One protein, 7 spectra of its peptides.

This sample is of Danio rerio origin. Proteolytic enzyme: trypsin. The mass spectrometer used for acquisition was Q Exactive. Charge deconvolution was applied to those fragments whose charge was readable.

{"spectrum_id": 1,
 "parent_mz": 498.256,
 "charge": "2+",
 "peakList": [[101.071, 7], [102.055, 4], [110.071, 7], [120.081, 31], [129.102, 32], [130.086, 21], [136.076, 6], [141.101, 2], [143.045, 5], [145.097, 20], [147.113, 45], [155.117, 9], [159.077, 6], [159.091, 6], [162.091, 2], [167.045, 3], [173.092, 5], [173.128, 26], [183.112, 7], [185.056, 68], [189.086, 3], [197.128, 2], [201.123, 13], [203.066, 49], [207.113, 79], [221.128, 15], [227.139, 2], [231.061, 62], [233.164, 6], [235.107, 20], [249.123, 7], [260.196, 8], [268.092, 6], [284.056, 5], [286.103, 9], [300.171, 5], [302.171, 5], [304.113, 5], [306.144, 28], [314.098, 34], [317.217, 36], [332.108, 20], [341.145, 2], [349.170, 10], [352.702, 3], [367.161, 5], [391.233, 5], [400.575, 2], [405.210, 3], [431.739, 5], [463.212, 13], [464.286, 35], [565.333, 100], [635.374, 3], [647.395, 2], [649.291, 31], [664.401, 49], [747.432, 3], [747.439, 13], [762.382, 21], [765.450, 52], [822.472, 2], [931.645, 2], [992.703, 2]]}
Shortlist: {"DDTVTFGLK": 0.99}
Peak labels: y1 at 147.11, y2 at 260.20, y3 at 317.22, y4 at 464.29, y5 at 565.33, y6 at 664.40, y7 at 765.45, b2 at 231.06, b3 at 332.11, y1-18 at 129.10, y1-17 at 130.09, y7-18 at 747.44, y8-18(2+) at 431.74, b3-18 at 314.10, a2 at 203.07, a3 at 304.11, internal TV-28 at 173.13, internal TV-18 at 183.11, internal TV at 201.12, internal TF-28 at 221.13, internal TF at 249.12, internal TVT at 302.17, internal TFG at 306.14, internal VTFG at 405.21, F immonium at 120.08

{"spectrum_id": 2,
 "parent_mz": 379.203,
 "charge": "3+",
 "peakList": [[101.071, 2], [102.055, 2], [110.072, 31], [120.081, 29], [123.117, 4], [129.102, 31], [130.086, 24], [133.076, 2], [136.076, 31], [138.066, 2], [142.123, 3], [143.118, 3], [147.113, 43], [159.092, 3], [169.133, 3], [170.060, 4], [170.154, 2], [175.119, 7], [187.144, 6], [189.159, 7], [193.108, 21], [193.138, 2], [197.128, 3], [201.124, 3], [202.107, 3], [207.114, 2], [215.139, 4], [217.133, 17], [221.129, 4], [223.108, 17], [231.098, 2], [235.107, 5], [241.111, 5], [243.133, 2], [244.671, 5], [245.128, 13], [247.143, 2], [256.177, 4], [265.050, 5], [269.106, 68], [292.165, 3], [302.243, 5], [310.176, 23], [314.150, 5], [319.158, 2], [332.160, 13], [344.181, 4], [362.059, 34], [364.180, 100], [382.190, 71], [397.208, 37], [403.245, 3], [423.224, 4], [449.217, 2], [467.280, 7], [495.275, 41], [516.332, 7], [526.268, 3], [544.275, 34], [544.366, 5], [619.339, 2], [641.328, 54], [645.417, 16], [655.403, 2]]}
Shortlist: {"HMLLPFSYK": 0.99}
Peak labels: y1 at 147.11, y2 at 310.18, y3 at 397.21, y4 at 544.28, y5 at 641.33, b2 at 269.11, b3 at 382.19, b4 at 495.28, y1-18 at 129.10, y1-17 at 130.09, y2-18 at 292.17, y4-18 at 526.27, b3-18 at 364.18, a2 at 241.11, a4 at 467.28, internal FS-28 at 207.11, internal PF-28 at 217.13, internal FS at 235.11, internal PF at 245.13, internal PFS-18 at 314.15, internal PFS at 332.16, H immonium at 110.07, F immonium at 120.08, Y immonium at 136.08

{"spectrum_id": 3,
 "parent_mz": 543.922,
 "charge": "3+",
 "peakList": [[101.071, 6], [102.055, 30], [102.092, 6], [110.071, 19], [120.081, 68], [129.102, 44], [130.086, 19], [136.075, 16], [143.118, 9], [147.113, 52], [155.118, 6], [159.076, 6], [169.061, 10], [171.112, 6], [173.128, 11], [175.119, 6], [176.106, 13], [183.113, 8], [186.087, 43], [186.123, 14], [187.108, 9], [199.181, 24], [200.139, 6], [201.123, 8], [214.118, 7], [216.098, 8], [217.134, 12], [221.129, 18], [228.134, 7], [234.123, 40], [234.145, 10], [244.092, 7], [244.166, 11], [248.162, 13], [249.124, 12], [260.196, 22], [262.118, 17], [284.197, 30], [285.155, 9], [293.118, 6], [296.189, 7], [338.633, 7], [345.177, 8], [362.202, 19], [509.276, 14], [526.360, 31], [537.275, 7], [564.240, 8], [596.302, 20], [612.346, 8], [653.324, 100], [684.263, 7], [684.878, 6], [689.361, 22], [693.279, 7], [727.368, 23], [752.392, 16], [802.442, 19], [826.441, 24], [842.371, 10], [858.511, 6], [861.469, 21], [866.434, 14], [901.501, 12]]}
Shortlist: {"FTSNNEANVGSFNTK": 0.99}
Peak labels: y1 at 147.11, y2 at 248.16, y3 at 362.20, y4 at 509.28, y5 at 596.30, y6 at 653.32, y7 at 752.39, y8 at 866.43, b2 at 249.12, b5 at 564.24, b6 at 693.28, y1-18 at 129.10, y1-17 at 130.09, y3-17 at 345.18, a2 at 221.13, internal ANV at 285.16, E immonium at 102.06, F immonium at 120.08

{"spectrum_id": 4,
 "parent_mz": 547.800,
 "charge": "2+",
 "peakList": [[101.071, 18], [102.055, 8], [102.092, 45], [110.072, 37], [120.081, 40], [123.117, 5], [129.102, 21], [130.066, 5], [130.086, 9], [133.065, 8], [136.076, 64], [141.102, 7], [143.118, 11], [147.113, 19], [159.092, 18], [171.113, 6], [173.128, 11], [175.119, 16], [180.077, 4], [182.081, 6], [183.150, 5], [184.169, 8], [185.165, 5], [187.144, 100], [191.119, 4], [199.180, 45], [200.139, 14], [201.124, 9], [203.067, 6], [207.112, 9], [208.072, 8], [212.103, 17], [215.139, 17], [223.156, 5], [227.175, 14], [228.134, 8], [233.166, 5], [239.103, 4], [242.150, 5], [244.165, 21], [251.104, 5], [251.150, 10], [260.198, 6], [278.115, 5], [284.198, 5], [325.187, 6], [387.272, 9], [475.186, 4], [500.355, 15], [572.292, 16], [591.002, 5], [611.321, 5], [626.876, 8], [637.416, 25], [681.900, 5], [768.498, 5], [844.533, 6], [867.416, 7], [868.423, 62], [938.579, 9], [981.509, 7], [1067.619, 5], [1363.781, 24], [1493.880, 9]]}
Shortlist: {"LLGAEMGYLK": 0.99}
Peak labels: y1 at 147.11, y2 at 260.20, y5 at 611.32, y8 at 868.42, y9 at 981.51, b2 at 227.18, b3 at 284.20, y1-18 at 129.10, y1-17 at 130.09, a2 at 199.18, internal LGA at 242.15, E immonium at 102.06, Y immonium at 136.08

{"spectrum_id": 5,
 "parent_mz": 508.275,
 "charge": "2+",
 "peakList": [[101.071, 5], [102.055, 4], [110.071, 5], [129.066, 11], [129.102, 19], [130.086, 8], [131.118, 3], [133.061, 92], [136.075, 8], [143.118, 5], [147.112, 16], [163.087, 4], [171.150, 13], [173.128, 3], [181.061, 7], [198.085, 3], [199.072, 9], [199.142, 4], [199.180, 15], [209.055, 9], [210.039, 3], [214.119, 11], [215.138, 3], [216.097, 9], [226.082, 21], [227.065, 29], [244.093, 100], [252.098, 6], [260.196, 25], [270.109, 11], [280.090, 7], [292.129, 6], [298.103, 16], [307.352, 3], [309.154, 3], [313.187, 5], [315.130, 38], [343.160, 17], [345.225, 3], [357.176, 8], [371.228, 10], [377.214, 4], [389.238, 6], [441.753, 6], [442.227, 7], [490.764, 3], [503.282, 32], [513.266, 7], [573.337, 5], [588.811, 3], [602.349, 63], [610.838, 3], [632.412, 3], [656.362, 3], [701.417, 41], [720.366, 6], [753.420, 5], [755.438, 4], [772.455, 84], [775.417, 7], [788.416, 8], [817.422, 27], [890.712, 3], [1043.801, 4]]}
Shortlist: {"DQAVVNELK": 0.99}
Peak labels: y1 at 147.11, y2 at 260.20, y3 at 389.24, y4 at 503.28, y5 at 602.35, y6 at 701.42, y7 at 772.46, b2 at 244.09, b3 at 315.13, b5 at 513.27, y1-18 at 129.10, y1-17 at 130.09, y3-18 at 371.23, y8-18(2+) at 441.75, b2-18 at 226.08, b2-17 at 227.07, b3-17 at 298.10, a2 at 216.10, internal VV-28 at 171.15, internal VV at 199.14, internal VN at 214.12, internal VVN at 313.19, internal VNE at 343.16, internal NEL at 357.18, internal VVNE at 442.23, Q immonium at 101.07, E immonium at 102.06

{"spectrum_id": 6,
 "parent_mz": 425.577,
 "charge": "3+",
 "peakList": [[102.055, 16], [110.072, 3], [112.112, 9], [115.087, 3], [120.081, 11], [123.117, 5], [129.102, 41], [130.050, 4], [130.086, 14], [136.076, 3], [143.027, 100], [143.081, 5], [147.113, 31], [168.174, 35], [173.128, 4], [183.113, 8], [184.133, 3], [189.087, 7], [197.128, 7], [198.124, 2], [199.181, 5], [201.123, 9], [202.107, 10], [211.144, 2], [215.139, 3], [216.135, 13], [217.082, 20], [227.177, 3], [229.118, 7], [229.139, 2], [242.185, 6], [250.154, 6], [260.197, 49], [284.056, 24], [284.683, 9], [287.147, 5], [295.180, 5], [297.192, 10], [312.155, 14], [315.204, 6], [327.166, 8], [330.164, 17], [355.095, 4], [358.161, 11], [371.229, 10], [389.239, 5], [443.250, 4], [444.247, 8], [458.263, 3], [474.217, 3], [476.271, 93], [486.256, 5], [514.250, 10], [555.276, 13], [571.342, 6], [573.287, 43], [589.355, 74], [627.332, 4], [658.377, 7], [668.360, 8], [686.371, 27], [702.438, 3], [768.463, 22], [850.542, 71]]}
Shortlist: {"SKVEEILSELK": 0.99}
Peak labels: y1 at 147.11, y2 at 260.20, y3 at 389.24, y4 at 476.27, y5 at 589.36, y5(2+) at 295.18, y6 at 702.44, b2 at 216.14, b3 at 315.20, b4 at 444.25, b5 at 573.29, b5(2+) at 287.15, b6 at 686.37, y1-18 at 129.10, y1-17 at 130.09, y2-18 at 242.19, y3-18 at 371.23, y4-18 at 458.26, y5-18 at 571.34, b2-18 at 198.12, b3-18 at 297.19, b5-18 at 555.28, b6-18 at 668.36, a6 at 658.38, internal LS-28 at 173.13, internal LS-18 at 183.11, internal SE-28 at 189.09, internal IL-28 at 199.18, internal LS at 201.12, internal SE at 217.08, internal IL at 227.18, internal VE at 229.12, internal LSE-18 at 312.16, internal LSE at 330.16, internal VEE at 358.16, internal EILS at 443.25, internal KVEE at 486.26, E immonium at 102.06

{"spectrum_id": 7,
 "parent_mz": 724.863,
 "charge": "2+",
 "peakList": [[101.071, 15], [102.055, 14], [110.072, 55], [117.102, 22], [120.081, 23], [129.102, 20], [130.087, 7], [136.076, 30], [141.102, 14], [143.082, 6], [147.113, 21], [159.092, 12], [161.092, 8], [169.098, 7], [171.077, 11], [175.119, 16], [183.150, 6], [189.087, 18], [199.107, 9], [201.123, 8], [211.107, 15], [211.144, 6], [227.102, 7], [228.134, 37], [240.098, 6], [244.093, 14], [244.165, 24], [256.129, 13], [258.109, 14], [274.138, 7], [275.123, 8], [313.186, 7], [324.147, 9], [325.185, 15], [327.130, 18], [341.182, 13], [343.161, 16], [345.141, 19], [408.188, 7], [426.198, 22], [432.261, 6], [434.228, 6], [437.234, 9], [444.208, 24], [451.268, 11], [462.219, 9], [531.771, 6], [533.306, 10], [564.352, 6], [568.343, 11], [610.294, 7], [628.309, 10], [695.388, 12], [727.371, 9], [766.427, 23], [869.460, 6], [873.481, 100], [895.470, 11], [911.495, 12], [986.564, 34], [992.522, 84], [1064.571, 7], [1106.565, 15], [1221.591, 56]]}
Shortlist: {"VQDNPEAMIYLR": 0.99}
Peak labels: y1 at 175.12, y3 at 451.27, y4 at 564.35, y5 at 695.39, y6 at 766.43, y7 at 895.47, y8 at 992.52, y9 at 1106.57, y10 at 1221.59, b2 at 228.13, b3 at 343.16, b2-17 at 211.11, internal DNP at 327.13, Q immonium at 101.07, E immonium at 102.06, Y immonium at 136.08

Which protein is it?
Apolipoprotein Bb, tandem duplicate 1 isoform X1 (apobb.1, A0A8M2B7H0).